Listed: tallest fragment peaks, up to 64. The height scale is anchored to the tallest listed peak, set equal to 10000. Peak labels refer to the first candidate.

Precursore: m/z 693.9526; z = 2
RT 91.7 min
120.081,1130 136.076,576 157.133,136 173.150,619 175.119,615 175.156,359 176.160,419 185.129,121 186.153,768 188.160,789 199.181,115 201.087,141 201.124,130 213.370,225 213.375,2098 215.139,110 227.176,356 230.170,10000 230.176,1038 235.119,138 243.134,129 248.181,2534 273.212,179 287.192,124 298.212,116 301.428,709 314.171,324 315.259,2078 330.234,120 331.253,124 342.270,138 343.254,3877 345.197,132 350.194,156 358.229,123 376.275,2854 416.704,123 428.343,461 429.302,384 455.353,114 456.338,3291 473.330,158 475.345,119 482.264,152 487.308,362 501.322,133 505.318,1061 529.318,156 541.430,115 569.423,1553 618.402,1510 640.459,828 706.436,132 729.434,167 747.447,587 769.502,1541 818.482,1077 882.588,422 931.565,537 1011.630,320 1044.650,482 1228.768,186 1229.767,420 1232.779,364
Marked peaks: {"376.28": "y1 +K[TMT6plex]", "505.32": "y2 +E", "618.40": "y3 +L", "747.45": "y4 +E", "818.48": "y5 +A", "931.57": "y6 +L", "1044.65": "y7 +L", "343.25": "b1 +[TMT6plex]-L", "456.34": "b2 +L", "569.42": "b3 +L", "640.46": "b4 +A", "769.50": "b5 +E", "882.59": "b6 +L", "1011.63": "b7 +E", "487.31": "y2-H2O", "729.43": "y4-H2O", "315.26": "a1", "428.34": "a2", "541.43": "a3", "157.13": "int. LA-CO", "185.13": "int. LA", "199.18": "int. LL-CO", "201.09": "int. AE", "215.14": "int. EL-CO", "227.18": "int. LL", "243.13": "int. EL", "298.21": "int. LLA", "314.17": "int. LAE", "230.17": "whole tag"}
Leading candidate: [TMT6plex]-LLLAELEK[TMT6plex]
Chance of being right: 99%
Monoisotopic mass: 1385.8899 Da | Precursor mass error: +0.5 ppm | Matched intensity: 69% | Bonds covered: 7 of 7 | Protein: Inositol hexakisphosphate and diphosphoinositol-pentakisphosphate kinase 1 (Ppip5k1, A2ARP1) | Location: 450-457 | Species: Mus musculus | Observed mass: 1385.891 Da

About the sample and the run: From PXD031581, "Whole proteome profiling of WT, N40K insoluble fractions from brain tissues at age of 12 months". Taxon: Mus musculus. Experimental condition: run type: fraction series; material: hippocampus; time: 12 months of age; extract: RIPA-insoluble fraction (8 M urea, 2% SDS); tmt mix: wild type and N40K transgenic; fraction: 28. Protease used: trypsin. Instrument = Q Exactive HF; fragmentation = HCD.